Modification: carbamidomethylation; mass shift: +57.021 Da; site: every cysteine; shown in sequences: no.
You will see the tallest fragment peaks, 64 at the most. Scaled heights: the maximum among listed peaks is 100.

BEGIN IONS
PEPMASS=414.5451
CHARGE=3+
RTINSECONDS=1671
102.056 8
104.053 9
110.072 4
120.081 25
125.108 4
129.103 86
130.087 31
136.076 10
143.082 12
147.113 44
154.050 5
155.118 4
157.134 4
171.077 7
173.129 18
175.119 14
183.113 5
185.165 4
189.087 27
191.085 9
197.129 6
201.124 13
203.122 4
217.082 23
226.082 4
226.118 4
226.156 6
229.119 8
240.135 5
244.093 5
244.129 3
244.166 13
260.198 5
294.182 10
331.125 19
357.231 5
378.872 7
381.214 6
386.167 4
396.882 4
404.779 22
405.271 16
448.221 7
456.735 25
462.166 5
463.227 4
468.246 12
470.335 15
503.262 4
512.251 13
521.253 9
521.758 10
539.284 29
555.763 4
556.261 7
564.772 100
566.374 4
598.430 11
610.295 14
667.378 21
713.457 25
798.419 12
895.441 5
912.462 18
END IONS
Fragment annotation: 147.113 is y1 +K; 294.182 is y2 +F; 381.214 is y3 +S; 468.246 is y4 +S; 539.284 is y5 +A; 667.378 is y6 +K; 798.419 is y7 +M; 912.462 is y8 +N; 456.735 is y8^2; 521.253 is y9^2 +E; 564.772 is y10^2 +S; 201.124 is b2 +LS; 129.103 is y1-H2O; 130.087 is y1-NH3; 895.441 is y8-NH3; 448.221 is y8-NH3^2; 512.251 is y9-H2O^2; 555.763 is y10-H2O^2; 556.261 is y10-NH3^2; 183.113 is b2-H2O; 173.129 is a2; 189.087 is int. SE-CO; 217.082 is int. SE; 226.082 is int. EN-H2O; 244.093 is int. EN; 331.125 is int. SEN; 462.166 is int. SENM; 102.056 is imm E; 104.053 is imm M; 120.081 is imm F; 521.758 is y9^2 isotope
Hits:
  LSENMKASSFK	99%
PTMs: none | Molecular formula: C53H88N14O18S | Precursor mass error: +1.0 ppm | Explained intensity: 70% | Protein: H/ACA ribonucleoprotein complex subunit 1 (GAR1, Q9NY12) | Residues: 129-139 | Observed mass: 1240.613 Da | Residues whose order the peaks leave open: none

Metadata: The sample under study is from Homo sapiens. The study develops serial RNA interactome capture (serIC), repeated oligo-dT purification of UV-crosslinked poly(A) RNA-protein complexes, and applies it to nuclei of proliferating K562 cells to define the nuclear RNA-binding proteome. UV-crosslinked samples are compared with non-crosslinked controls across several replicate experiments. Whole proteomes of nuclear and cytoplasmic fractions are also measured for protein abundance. Experimental condition: strain: K562; material: nuclear fraction; extract: total protein; method: nanoLC-MS/MS Q Exactive Plus, data-dependent. Proteolytic enzyme: trypsin. The peptide ions were fragmented by HCD.